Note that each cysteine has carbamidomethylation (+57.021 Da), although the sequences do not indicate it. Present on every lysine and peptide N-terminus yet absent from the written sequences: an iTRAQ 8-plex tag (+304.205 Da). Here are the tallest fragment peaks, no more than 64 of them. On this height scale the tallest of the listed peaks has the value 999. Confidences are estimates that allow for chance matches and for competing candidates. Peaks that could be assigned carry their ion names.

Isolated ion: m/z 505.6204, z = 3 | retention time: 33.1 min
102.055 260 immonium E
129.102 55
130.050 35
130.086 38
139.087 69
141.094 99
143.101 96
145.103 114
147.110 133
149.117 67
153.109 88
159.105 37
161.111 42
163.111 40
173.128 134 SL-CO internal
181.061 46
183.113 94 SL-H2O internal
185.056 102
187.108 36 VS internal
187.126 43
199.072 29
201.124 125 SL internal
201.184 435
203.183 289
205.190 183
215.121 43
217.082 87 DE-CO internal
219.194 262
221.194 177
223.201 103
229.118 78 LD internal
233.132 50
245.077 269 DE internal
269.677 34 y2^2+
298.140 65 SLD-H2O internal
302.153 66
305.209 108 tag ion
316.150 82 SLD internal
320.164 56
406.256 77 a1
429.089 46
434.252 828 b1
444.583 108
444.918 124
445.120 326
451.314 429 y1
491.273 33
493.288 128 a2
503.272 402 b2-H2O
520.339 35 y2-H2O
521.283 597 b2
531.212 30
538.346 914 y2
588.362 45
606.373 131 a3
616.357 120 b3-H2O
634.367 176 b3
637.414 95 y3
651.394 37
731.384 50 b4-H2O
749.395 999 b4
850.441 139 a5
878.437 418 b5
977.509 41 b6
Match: ESLDEVSK, 99%
Explained intensity: 66% | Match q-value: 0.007

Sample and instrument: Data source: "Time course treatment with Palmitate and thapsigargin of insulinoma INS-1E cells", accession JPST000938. Sample: Rattus rattus. Recorded for this sample: material: INS-1E insulinoma cells; strain: INS-1E. Enzyme used for proteolysis: trypsin. The mass spectrometer used was LTQ Orbitrap Velos, with HCD as the fragmentation method.